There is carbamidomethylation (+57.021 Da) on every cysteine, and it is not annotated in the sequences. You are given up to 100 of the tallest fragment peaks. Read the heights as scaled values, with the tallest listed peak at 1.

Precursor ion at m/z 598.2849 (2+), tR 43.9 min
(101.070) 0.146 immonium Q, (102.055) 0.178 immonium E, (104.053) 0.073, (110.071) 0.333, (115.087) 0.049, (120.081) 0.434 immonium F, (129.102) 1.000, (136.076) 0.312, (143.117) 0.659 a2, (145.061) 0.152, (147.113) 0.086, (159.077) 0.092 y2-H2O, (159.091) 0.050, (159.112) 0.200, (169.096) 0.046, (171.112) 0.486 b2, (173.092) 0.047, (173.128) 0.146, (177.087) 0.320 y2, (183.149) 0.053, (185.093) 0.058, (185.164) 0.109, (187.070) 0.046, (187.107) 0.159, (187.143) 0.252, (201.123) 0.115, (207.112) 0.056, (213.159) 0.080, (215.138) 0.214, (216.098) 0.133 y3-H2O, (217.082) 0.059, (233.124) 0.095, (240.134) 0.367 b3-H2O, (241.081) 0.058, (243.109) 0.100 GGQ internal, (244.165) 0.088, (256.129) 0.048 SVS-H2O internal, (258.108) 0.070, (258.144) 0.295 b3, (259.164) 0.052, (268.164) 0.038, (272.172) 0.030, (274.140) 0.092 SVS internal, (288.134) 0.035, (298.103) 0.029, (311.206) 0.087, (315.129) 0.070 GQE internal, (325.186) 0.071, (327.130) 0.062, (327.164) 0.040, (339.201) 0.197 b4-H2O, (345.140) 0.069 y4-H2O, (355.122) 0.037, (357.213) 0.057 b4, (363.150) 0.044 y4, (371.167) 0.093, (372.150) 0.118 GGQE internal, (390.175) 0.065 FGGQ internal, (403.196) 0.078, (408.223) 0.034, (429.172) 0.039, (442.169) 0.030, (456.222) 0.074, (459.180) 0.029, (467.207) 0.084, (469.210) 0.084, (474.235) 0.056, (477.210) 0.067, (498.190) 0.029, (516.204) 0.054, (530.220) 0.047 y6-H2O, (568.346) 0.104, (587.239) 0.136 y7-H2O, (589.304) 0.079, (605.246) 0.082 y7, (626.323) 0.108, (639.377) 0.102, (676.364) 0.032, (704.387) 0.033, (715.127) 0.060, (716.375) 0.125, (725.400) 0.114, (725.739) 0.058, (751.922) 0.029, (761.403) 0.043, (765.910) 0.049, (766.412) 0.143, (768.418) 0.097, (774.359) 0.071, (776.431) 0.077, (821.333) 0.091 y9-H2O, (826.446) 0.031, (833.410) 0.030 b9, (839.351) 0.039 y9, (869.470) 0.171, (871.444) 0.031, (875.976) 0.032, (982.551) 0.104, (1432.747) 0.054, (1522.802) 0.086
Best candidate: AVSVSFGGQEGSA (99%)
Mods: none
Elemental formula: C50H78N14O20
Intensity explained: 38%
Bond coverage: 6 of 12
Neutral mass: 1194.555 Da
Residues whose order the peaks leave open: A1-V2, S5-F6, G7-Q9, E10-G11, S12-A13

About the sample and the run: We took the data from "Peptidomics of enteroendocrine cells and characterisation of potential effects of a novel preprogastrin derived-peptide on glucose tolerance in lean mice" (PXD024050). The biological source of the sample is Mus musculus. Protease: none. Acquisition instrument: Q Exactive.